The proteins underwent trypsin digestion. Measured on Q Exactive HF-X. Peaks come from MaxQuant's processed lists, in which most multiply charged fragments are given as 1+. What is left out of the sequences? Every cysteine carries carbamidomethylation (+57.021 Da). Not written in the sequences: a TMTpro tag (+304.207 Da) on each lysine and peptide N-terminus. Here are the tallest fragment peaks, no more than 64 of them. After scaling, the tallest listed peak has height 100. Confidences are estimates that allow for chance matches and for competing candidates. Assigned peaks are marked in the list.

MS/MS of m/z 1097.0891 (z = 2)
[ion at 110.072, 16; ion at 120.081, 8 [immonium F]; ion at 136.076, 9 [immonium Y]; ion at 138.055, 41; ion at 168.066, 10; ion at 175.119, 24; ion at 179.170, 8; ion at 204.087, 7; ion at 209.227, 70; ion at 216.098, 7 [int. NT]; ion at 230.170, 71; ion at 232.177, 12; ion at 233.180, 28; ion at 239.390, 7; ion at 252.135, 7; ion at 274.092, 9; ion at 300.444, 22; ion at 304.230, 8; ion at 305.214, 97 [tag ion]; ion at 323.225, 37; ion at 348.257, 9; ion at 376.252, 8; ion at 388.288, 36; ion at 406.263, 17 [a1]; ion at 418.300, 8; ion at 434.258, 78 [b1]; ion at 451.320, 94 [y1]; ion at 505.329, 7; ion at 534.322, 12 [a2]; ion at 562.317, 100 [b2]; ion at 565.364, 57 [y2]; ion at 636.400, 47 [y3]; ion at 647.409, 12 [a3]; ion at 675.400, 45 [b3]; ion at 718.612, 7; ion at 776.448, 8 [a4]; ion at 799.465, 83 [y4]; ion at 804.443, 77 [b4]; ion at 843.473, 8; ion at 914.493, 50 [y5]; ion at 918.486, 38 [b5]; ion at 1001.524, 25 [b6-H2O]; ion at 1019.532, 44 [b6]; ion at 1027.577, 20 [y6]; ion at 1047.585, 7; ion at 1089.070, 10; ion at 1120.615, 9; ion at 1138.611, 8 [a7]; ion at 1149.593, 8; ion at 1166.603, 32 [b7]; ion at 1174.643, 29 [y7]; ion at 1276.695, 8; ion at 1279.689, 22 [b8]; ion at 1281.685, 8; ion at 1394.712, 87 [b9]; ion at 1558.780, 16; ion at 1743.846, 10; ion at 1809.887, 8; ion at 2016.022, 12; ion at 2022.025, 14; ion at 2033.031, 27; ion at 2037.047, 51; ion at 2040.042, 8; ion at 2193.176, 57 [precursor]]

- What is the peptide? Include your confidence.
  EQLENTFLDYANK, near certain, 99%

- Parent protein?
  Calcium homeostasis modulator protein 5 (CALHM5, Q8N5C1), residues 224 to 236.

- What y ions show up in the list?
  y1, y2, y3, y4, y5, y6 and y7.

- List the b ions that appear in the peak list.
  b1, b2, b3, b4, b5, b6, b7, b8 and b9.